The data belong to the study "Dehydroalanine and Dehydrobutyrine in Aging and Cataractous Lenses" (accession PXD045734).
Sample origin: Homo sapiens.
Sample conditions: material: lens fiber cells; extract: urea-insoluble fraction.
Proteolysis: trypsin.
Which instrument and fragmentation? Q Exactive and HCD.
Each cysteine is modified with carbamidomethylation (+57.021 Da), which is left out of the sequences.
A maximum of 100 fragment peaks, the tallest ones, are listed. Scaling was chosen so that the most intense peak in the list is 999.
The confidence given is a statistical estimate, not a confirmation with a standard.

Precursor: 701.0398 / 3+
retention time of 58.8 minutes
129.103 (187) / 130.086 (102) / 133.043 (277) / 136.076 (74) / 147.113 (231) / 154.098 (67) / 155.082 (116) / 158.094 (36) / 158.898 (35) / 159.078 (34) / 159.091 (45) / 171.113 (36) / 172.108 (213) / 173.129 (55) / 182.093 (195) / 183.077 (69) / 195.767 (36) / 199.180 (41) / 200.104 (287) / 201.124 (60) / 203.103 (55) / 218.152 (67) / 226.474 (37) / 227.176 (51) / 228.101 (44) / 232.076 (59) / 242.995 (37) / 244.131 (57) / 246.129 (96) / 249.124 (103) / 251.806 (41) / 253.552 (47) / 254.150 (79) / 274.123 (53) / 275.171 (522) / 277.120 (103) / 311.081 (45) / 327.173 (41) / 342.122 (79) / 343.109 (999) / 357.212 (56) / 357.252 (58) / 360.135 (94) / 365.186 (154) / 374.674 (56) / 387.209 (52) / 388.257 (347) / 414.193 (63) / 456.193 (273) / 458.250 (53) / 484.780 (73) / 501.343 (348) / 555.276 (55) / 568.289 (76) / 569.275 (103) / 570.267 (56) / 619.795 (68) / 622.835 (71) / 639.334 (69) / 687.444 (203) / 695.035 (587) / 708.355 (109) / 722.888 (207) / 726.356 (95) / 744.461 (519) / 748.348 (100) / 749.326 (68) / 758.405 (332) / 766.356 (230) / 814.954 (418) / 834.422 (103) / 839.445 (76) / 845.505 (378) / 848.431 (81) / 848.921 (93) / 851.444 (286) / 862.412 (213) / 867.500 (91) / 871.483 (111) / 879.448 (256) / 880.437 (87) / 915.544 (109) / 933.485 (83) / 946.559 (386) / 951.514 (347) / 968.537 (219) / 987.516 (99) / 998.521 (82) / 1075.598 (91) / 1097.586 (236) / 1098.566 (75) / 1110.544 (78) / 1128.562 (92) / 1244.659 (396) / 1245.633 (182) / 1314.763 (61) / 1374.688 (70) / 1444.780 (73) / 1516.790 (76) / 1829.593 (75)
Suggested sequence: QACILASIFETTGSVLLGAK, carrying a sodium ion in place of a proton (+21.982 Da) at an undetermined site
Estimated confidence: fairly high, 90%
Interpreted peaks:
y1-H2O: 129.103
y1-NH3: 130.086
immonium C(cam): 133.043
y1: 147.113
internal-AS: 159.078
internal-LG: 171.113
a2: 172.108
b2-H2O: 182.093
b2-NH3: 183.077
internal-IL-CO: 199.180
b2: 200.104
y2-NH3: 201.124
internal-TT: 203.103
y2: 218.152
internal-IL: 227.176
internal-AC: 232.076
internal-GSV: 244.131
internal-CI-CO: 246.129
internal-CI: 274.123
y3: 275.171
b3-H2O: 342.122
b3-NH3: 343.109
internal-GSVL: 357.212
b3: 360.135
internal-CIL: 387.209
y4: 388.257
b4-NH3: 456.193
y5: 501.343
b5-H2O: 568.289
b5-NH3: 569.275
y12 2+: 622.835
b6-H2O: 639.334
y7: 687.444
parent-H2O 3+: 695.035
y14 2+: 722.888
b7-H2O: 726.356
y8: 744.461
y15 2+: 758.405
y16 2+: 814.954
b8-H2O: 839.445
y9: 845.505
y17 2+: 871.483
y10: 946.559
y18 2+: 951.514
b9-NH3: 987.516
y11: 1097.586
y12: 1244.659
y14: 1444.780